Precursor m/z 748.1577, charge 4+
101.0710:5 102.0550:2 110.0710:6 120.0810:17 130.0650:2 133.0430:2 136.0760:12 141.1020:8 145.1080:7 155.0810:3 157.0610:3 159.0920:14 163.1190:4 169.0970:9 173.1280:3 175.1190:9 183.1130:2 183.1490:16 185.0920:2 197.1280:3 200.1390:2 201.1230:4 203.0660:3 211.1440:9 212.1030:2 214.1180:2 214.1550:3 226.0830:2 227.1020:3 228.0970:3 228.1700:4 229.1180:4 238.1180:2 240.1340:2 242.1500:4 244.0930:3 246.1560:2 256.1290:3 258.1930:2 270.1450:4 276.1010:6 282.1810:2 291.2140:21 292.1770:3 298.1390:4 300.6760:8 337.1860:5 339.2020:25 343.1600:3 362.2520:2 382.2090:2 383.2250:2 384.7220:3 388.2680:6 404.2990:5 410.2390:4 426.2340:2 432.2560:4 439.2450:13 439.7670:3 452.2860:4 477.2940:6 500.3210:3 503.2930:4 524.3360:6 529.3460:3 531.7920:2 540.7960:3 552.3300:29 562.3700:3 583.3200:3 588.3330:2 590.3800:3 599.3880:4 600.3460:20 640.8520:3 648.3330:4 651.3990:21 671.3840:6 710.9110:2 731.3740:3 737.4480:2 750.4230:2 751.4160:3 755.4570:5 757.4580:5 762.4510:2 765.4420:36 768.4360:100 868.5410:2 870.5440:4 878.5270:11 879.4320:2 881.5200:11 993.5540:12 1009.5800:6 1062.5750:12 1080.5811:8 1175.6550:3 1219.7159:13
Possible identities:
#1 (+144.10)-FFIVNIDSLSSSSSAAPIQIPAPASVAR	firm, 99%
Modified residues: an iTRAQ 4-plex tag on the N-terminus | Molecular formula: C132[13C]3H217N34[15N]O41 | Monoisotopic mass: 2988.6042 Da | Error: -0.8 ppm | Matched intensity: 72% | Bond coverage: 18 of 27 | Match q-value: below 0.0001 | From protein: Dipeptidyl peptidase 4 (Dpp4, P28843) | Order taken from the database: L9-A16, P17-I18, S25-V26
What each peak is: {"y8": 768.4360, "b5": 765.4420, "b3": 552.3300, "internal PIQ": 339.2020, "b4": 651.3990, "y6": 600.3460, "imm F": 120.0810, "internal PI-CO": 183.1490, "y12": 1219.7159, "b2": 439.2450, "b8-H2O": 1062.5750, "b7": 993.5540, "y9": 881.5200, "b6": 878.5270, "internal PI": 211.1440, "y1": 175.1190, "internal AP": 169.0970, "y6^2": 300.6760, "internal AP-CO": 141.1020, "b8": 1080.5811, "tag ion": 145.1080, "y10": 1009.5800, "a3": 524.3360, "y7": 671.3840, "imm Q": 101.0710, "internal PAPA": 337.1860, "internal PIQI": 452.2860, "y5": 503.2930, "internal IQ": 242.1500, "internal SL": 201.1230, "internal ID": 229.1180, "y4": 432.2560, "internal APIQ": 410.2390, "b1": 292.1770, "internal IQ-CO": 214.1550, "b9-H2O": 1175.6550, "y8-NH3": 751.4160, "y6-NH3": 583.3200, "internal SL-CO": 173.1280, "internal PAS": 256.1290, "internal NID": 343.1600, "y8^2": 384.7220, "internal DS": 203.0660, "internal VN": 214.1180, "internal API": 282.1810, "internal SL-H2O": 183.1130, "y2": 246.1560, "internal PASVA": 426.2340, "y8-H2O": 750.4230, "internal AAP": 240.1340, "internal PAS-H2O": 238.1180, "a5": 737.4480}

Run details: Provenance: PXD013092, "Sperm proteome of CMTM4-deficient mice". Species of origin: Mus musculus. Sample conditions: material: sperm; itraq mix: Cmtm4 knockout and wild type. Protease: trypsin. Measured on Q Exactive.